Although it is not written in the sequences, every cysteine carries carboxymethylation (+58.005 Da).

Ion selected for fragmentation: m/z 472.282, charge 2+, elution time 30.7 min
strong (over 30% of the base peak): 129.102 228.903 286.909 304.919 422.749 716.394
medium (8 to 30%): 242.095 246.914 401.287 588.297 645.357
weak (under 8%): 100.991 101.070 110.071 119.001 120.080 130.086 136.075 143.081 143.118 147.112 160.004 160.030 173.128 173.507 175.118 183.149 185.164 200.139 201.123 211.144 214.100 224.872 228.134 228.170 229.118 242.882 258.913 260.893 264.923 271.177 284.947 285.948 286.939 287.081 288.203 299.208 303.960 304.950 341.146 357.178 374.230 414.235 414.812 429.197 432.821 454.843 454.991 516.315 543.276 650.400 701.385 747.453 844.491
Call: VKAEDLLR
Probability correct: 0.99
Runners-up: none in contention
Modified residues: none; Calculated monoisotopic mass: 942.5498 Da; Backbone bonds with an ion: 7 of 7
Interpreted peaks: 175.118 [y1]; 211.144 [b2-NH3]; 228.170 [b2]; 271.177 [y2-NH3]; 288.203 [y2]; 299.208 [b3]; 401.287 [y3]; 414.235 [y7-NH3 2+]; 422.749 [y7 2+]; 429.197 [internal AEDL]; 516.315 [y4]; 543.276 [b5]; 645.357 [y5]; 716.394 [y6]; 844.491 [y7]

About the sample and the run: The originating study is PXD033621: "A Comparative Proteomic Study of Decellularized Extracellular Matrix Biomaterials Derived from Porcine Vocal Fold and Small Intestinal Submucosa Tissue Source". Taxon: Sus scrofa. Sample details: material: vocal fold; treatment: native (not decellularized). Enzyme: trypsin. Acquired on Orbitrap Fusion.